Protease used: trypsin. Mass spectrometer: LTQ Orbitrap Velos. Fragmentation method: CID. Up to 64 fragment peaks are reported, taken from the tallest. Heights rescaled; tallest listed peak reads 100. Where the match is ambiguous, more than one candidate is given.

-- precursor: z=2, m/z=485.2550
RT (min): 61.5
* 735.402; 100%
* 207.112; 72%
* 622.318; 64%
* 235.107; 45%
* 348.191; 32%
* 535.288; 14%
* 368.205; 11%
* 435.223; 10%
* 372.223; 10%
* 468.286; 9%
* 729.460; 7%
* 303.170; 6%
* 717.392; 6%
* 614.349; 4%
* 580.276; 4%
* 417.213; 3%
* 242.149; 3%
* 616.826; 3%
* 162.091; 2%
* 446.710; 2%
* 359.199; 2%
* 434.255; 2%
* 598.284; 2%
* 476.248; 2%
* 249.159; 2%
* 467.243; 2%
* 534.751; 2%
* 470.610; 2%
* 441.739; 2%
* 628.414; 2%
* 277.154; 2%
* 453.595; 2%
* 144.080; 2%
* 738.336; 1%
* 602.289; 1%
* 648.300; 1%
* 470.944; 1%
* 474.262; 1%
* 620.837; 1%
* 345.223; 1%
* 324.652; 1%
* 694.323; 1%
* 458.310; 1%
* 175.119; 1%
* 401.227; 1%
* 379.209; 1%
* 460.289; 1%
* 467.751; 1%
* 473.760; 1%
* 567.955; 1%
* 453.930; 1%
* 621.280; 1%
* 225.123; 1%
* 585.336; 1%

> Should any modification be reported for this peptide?
Negative.

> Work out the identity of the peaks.
372.223 is y4, 535.288 is y5, 622.318 is y6, 735.402 is y7, 368.205 is y7++, 441.739 is y8++, 235.107 is b2, 348.191 is b3, 435.223 is b4, 598.284 is b5, 717.392 is y7-H2O, 359.199 is y7-H2O++, 417.213 is b4-H2O, 580.276 is b5-H2O, 207.112 is a2, 476.248 is p-H2O++

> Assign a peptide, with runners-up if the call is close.
SFLSYPGAK
Match probability: 0.99

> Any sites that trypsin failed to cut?
The peptide contains none.

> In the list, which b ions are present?
b2, b3, b4 and b5.

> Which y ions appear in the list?
y4, y5, y6, y7 and y8.

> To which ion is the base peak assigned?
m/z: 735.402 | Ion: y7 | Description: the last 7 residues (LSYPGAK), charge 1+